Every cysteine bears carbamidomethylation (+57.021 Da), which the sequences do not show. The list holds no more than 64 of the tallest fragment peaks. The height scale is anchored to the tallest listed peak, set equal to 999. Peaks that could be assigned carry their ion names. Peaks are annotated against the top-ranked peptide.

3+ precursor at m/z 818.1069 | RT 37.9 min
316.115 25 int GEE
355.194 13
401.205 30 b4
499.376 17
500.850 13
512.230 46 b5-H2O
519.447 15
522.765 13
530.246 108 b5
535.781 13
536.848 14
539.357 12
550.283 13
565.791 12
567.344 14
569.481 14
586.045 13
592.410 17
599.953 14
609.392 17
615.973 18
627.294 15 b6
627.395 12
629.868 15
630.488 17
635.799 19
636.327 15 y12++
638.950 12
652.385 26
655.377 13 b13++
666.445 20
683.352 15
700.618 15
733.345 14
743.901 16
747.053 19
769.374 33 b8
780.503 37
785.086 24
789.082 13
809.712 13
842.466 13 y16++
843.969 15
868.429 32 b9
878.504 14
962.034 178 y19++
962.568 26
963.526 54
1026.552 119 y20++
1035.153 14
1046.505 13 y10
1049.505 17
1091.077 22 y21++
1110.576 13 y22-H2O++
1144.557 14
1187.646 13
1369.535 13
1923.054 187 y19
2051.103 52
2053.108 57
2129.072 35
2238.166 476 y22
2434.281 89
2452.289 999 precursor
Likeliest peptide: TLGEEPAAVVTLKPGAEATEAELR (probable)
PTMs: none | Formula: C106H178N28O38 | Monoisotopic mass: 2451.2857 Da | Precursor error: +5.4 ppm | Intensity explained: 71% | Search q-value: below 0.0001

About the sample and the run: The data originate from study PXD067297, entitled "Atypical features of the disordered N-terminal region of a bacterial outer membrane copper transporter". Sample organism: Caulobacter vibrioides NA1000. Sample conditions: strain: NA1000; medium: PYE. Digestion was done with trypsin. The instrument used was timsTOF Pro.